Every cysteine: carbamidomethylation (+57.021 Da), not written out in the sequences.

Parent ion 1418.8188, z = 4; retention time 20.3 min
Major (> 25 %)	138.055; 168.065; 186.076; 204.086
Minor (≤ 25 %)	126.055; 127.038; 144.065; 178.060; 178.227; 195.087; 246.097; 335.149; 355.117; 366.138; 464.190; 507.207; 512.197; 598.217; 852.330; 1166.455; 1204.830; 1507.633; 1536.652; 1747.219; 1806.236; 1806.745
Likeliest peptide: no peptide assigned
Neutral mass: 5671.246 Da

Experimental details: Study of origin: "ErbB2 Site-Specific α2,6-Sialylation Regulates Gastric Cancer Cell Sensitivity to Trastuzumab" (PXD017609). The specimen is from Homo sapiens. ErbB2 immunoprecipitation, SDS-PAGE, ~185 kDa band excised, reduced, alkylated, in-gel trypsin digestion; nanoLC C18 on Orbitrap Fusion Lumos, top-10 DDA with HexNAc oxonium ion (m/z 204.087) triggered stepped HCD and CID. Sample conditions: material: ErbB2 immunoprecipitate, gel band. Digestion enzyme: trypsin. The technique used to fragment the peptides was HCD.